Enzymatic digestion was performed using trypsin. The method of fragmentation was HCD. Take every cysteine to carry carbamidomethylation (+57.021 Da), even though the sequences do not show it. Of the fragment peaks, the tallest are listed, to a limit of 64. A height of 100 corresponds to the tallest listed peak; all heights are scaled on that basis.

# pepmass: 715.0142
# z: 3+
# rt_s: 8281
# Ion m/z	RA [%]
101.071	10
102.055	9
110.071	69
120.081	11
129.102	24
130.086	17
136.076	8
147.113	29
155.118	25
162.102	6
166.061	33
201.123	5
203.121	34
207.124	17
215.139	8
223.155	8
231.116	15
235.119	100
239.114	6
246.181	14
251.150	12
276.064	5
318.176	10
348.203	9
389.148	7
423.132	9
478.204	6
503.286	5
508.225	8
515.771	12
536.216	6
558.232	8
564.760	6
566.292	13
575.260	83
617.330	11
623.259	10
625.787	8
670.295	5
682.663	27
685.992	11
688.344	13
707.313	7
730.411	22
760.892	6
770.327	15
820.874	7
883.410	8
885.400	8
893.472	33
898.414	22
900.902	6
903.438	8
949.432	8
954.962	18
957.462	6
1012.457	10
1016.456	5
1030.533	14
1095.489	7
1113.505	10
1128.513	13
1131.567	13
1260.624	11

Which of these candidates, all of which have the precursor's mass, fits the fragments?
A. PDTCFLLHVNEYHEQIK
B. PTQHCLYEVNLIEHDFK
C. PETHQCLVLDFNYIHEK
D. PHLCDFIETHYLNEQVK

Pick D, PHLCDFIETHYLNEQVK.

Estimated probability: 99%
Identified fragments: 101.071: Q immonium | 102.055: E immonium | 110.071: H immonium | 120.081: F immonium | 129.102: y1-H2O | 130.086: y1-NH3 | 136.076: Y immonium | 147.113: y1 | 207.124: a2 | 223.155: HL-CO internal | 235.119: b2 | 239.114: TH internal | 246.181: y2 | 251.150: HL internal | 276.064: CD internal | 348.203: b3 | 389.148: LCD internal | 423.132: CDF internal | 503.286: y4 | 508.225: b4 | 515.771: y8++ | 536.216: LCDF internal | 566.292: y9++ | 617.330: y5 | 623.259: b5 | 625.787: b10++ | 682.663: y16+++ | 707.313: b11++ | 730.411: y6 | 760.892: y12++ | 770.327: b6 | 820.874: b13++ | 883.410: b7 | 885.400: b14++ | 893.472: y7 | 898.414: y14++ | 949.432: b15++ | 954.962: y15++ | 1012.457: b8 | 1030.533: y8 | 1095.489: b9-H2O | 1113.505: b9 | 1131.567: y9 | 1260.624: y10